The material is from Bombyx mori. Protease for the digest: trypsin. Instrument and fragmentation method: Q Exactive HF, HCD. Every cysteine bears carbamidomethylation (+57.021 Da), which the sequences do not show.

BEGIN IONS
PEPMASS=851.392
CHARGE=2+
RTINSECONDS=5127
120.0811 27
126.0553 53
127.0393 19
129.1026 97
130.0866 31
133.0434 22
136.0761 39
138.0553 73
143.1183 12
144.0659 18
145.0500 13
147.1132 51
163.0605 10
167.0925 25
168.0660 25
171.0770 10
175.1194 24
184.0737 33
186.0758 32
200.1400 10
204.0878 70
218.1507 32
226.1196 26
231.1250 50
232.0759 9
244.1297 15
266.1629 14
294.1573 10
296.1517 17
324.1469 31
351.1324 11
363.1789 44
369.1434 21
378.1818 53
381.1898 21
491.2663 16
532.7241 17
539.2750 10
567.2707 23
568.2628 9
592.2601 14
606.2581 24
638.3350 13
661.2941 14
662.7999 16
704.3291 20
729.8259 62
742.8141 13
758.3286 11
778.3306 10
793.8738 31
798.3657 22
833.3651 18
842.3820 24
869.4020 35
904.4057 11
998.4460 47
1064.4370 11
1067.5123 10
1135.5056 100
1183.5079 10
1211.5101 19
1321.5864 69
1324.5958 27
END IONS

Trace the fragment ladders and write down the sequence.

Taking the precursor at m/z 851.392 with its charge of 2+, we get a neutral mass of 1700.769 Da.

y-ion ladder, read starting at the C-terminus, from H2O plus a proton (19.018):
y1 147.1132: +128.0954 = K
y2 218.1507: +71.0375 = A
y3 378.1818: +160.0311 = C(+57.02)
y4 491.2663: +113.0845 = L/I
y5 638.3350: +147.0687 = F
y6 798.3657: +160.0307 = C(+57.02)
y7 869.4020: +71.0363 = A
y8 998.4460: +129.0440 = E
y9 1135.5056: +137.0596 = H
y10 1321.5864: +186.0808 = W
Gap from the last y ion to MH+: 380.19 = a gap, not read here

Take a proton (1.007) as the start and read the b series from the N-terminus:
b2 244.1297: +243.1224 = possibly D + K, or R + S
b3 381.1898: +137.0601 = H
b4 567.2707: +186.0809 = W
b5 704.3291: +137.0584 = H
b6 833.3651: +129.0360 = E
b7 904.4057: +71.0406 = A
b8 1064.4370: +160.0313 = C(+57.02)
b9 1211.5101: +147.0731 = F
b10 1324.5958: +113.0857 = L/I
What is left from the last b ion to MH+ less water: 359.17 = a gap, not read here

The steps fix [gap 243.1224]HWHEACFLCAK, where a mass stands for residues that they leave open. Each L may be isoleucine.

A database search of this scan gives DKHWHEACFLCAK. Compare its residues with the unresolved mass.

DK accounts for the 243.1224 gap (calc. 243.122).
Total: 1700.755 Da calculated, 1700.769 Da from the precursor.

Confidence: near certain, 99%
Labelled peaks:
147.1132 → y1
218.1507 → y2
378.1818 → y3
491.2663 → y4
638.3350 → y5
798.3657 → y6
869.4020 → y7
998.4460 → y8
1135.5056 → y9
1321.5864 → y10
661.2941 → y10++
729.8259 → y11++
793.8738 → y12++
244.1297 → b2
381.1898 → b3
567.2707 → b4
704.3291 → b5
833.3651 → b6
904.4057 → b7
1064.4370 → b8
532.7241 → b8++
1211.5101 → b9
606.2581 → b9++
1324.5958 → b10
662.7999 → b10++
742.8141 → b11++
778.3306 → b12++
129.1026 → y1-H2O
130.0866 → y1-NH3
200.1400 → y2-H2O
226.1196 → b2-H2O
363.1789 → b3-H2O
539.2750 → a4
1183.5079 → a9
842.3820 → parent-H2O++
232.0759 → internal AC
266.1629 → internal KH
296.1517 → internal HW-CO
324.1469 → internal HW
120.0811 → F immonium
133.0434 → C(cam) immonium